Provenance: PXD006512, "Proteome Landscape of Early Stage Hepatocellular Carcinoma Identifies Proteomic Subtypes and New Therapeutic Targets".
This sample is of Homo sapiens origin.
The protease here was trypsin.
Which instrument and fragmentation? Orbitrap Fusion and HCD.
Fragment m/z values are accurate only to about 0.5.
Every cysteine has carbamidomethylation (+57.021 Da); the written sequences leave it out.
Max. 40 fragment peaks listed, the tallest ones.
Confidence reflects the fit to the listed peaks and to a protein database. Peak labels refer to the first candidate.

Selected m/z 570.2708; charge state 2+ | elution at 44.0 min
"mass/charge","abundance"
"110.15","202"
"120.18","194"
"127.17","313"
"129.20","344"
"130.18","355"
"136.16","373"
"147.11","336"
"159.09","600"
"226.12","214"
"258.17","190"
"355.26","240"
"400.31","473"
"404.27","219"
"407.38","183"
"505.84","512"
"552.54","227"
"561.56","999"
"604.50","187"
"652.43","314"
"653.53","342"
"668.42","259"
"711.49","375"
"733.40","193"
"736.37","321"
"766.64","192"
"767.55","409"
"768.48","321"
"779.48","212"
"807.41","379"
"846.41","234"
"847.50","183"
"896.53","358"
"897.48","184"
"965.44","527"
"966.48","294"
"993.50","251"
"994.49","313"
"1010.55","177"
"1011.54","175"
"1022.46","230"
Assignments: 147.11 = y1 | 404.27 = y3 | 668.42 = y5 | 767.55 = y6 | 896.53 = y7 | 1010.55 = y8 | 505.84 = y8^2+ | 736.37 = b6 | 807.41 = b7 | 993.50 = b8 | 129.20 = y1-H2O | 130.18 = y1-NH3 | 226.12 = b2-H2O | 355.26 = b3-H2O | 561.56 = precursor-H2O^2+ | 159.09 = imm(W) | 897.48 = y7 isotope
Candidate sequences:
  ENEVLEAWK with a sodium ion in place of a proton (+21.982 Da); the site is not settled, probability 90%
Organism: Homo sapiens
Precursor neutral mass: 1138.527 Da